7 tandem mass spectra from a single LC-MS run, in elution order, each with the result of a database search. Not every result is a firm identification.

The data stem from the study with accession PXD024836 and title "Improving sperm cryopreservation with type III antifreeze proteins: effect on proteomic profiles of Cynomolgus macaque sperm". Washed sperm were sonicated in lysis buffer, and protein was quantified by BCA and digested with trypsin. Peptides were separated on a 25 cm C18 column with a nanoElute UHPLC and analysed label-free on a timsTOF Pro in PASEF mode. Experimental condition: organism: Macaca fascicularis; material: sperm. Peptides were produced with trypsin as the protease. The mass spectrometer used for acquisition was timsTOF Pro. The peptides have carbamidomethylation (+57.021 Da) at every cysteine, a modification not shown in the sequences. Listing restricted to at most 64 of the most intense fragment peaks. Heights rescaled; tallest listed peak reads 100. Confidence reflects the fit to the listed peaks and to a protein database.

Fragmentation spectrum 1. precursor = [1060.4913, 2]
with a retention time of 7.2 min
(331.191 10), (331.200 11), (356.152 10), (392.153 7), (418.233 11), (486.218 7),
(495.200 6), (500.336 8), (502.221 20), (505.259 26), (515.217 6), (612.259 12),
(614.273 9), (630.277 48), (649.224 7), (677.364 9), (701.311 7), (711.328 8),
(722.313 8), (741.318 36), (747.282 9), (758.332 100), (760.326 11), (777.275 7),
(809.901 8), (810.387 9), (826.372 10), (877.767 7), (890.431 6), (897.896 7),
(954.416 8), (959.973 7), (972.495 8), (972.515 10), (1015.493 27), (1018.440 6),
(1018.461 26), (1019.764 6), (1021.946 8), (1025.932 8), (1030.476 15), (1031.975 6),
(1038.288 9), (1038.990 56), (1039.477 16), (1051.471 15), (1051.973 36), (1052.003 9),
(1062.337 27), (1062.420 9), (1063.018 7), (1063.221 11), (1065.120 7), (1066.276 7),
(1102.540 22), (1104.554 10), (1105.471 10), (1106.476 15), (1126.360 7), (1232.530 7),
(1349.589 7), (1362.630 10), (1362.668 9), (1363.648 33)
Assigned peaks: 331.200 -> y3 | 356.152 -> b4-H2O | 418.233 -> y4 | 502.221 -> b5 | 505.259 -> y5 | 612.259 -> b6-H2O | 630.277 -> b6 | 741.318 -> b7-NH3 | 758.332 -> b7 | 809.901 -> y14++ | 1015.493 -> y9 | 1018.461 -> b9 | 1031.975 -> y18++ | 1051.471 -> precursor-H2O++ | 1051.973 -> precursor-H2O++ isotope | 1052.003 -> precursor-NH3++ | 1102.540 -> y10 | 1105.471 -> b10 | 1362.668 -> y12
Proposed peptides: {"GSQTQQQPYSPQNK(+43.01)SSPSK": 0.80}

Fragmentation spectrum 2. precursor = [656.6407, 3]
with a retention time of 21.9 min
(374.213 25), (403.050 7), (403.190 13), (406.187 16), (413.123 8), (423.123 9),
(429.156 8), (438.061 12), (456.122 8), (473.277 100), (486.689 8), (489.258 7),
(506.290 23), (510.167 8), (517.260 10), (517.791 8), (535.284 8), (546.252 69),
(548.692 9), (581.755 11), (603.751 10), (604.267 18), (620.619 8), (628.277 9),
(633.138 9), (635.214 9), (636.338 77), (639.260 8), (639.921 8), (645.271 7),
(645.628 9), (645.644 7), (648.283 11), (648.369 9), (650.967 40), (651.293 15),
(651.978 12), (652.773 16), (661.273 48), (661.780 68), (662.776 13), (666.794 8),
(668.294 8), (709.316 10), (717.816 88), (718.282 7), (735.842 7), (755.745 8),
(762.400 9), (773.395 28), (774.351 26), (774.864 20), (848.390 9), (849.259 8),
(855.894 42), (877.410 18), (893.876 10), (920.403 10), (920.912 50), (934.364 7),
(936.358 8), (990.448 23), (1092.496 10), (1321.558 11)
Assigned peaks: 374.213 -> y4 | 403.190 -> b3-H2O | 473.277 -> y5 | 517.260 -> b4-NH3 | 546.252 -> y10++ | 636.338 -> y6 | 650.967 -> precursor-NH3+++ | 652.773 -> y12-NH3++ | 661.273 -> y12++ | 661.780 -> y12++ isotope | 666.794 -> b11++ | 709.316 -> y13-NH3++ | 717.816 -> y13++ | 762.400 -> b6 | 773.395 -> y7 | 774.351 -> y14++ | 855.894 -> y15++ | 877.410 -> b7 | 920.403 -> y16++ | 990.448 -> y9 | 1321.558 -> y12
Proposed peptides: {"KEYILN(+0.98)DTGCHYVGAAR": 0.98}

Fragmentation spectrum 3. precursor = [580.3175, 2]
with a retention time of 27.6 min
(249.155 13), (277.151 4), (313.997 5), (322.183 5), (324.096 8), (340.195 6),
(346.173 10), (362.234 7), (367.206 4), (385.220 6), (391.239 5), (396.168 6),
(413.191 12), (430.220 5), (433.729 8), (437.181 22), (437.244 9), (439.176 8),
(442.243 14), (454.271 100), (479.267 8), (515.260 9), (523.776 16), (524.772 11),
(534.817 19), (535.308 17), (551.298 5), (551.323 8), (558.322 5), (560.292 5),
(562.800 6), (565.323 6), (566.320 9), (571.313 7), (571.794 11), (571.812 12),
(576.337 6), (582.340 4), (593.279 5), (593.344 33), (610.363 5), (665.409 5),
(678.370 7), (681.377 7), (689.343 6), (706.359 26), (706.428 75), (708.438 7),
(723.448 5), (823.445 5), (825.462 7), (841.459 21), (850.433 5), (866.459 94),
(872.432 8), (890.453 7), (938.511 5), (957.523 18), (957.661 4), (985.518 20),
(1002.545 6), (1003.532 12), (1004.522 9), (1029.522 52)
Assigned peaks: no assignments
Proposed peptides: no confident match

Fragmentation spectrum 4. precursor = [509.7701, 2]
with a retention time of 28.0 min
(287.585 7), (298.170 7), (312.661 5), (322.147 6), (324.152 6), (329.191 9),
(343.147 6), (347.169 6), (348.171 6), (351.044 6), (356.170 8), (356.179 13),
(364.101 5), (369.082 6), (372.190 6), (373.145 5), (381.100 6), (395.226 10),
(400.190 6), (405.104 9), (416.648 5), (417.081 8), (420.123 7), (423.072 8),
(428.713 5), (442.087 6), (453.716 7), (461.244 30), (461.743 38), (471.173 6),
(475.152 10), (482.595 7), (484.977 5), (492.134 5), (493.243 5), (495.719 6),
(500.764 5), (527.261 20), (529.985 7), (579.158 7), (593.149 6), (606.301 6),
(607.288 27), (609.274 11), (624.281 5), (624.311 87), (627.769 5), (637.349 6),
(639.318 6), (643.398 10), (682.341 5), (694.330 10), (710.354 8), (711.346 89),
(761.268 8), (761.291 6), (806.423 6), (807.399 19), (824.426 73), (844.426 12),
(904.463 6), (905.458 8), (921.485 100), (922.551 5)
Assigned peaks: 312.661 -> y5++ | 322.147 -> int(SPH) | 347.169 -> y6-H2O++ | 356.179 -> y6++ | 372.190 -> y3-H2O | 395.226 -> b4 | 461.244 -> y8++ | 500.764 -> precursor-H2O++ | 527.261 -> y4 | 606.301 -> y5-H2O | 607.288 -> y5-NH3 | 624.311 -> y5 | 694.330 -> y6-NH3 | 711.346 -> y6 | 806.423 -> y7-H2O | 807.399 -> y7-NH3 | 824.426 -> y7 | 844.426 -> b8 | 904.463 -> y8-NH3 | 921.485 -> y8
Proposed peptides: {"PPLSPHTNR": 0.99}

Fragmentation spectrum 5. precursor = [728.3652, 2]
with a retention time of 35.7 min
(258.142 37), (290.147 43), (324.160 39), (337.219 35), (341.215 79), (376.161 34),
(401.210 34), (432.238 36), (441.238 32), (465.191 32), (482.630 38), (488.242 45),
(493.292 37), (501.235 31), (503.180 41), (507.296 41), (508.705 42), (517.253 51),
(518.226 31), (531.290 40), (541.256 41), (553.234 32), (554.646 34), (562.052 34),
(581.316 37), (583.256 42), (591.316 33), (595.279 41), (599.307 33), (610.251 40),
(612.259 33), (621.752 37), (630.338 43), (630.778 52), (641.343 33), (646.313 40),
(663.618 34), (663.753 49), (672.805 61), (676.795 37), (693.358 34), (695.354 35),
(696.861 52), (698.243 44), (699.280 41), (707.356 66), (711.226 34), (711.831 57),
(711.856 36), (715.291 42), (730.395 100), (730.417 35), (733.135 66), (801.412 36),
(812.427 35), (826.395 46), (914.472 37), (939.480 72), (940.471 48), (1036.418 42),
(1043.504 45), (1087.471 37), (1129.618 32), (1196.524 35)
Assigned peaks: no assignments
Proposed peptides: unassigned

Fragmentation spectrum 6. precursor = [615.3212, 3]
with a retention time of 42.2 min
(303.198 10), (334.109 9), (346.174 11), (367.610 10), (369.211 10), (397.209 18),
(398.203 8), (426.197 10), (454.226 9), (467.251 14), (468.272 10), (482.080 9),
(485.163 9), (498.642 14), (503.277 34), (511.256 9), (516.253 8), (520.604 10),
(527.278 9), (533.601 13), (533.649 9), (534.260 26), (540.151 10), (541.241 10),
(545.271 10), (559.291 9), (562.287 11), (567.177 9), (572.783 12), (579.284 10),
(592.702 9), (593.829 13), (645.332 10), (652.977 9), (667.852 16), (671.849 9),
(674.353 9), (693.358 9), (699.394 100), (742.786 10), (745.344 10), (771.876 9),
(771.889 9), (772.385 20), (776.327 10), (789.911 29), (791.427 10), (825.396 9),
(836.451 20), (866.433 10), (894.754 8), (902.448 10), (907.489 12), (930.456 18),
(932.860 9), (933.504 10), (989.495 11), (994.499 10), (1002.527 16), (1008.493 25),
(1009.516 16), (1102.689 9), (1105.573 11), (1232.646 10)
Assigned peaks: 836.451 -> y8 | 907.489 -> y9 | 1008.493 -> b10 | 1232.646 -> y12
Proposed peptides: {"DPATARDPIAPPGPPFPK": 0.60}

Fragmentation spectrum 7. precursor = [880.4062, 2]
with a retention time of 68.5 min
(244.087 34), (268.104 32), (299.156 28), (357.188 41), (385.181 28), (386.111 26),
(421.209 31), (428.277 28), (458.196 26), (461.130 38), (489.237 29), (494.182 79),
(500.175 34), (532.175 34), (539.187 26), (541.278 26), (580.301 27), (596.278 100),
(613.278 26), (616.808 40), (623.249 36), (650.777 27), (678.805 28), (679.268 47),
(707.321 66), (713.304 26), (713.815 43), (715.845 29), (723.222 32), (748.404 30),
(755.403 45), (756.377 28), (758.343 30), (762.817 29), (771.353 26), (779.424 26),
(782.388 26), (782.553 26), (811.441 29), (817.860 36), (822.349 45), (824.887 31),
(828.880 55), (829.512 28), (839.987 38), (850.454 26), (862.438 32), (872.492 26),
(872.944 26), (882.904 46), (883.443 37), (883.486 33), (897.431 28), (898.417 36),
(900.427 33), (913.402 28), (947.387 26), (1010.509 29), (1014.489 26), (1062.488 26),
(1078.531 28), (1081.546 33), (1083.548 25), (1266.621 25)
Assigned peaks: 494.182 -> y4 | 541.278 -> b10++ | 596.278 -> b5 | 679.268 -> y6 | 771.353 -> b14++ | 897.431 -> b8 | 1010.509 -> b9 | 1081.546 -> b10 | 1266.621 -> b12
Proposed peptides: {"DVLHMPGFLAGQCDLS": 0.70}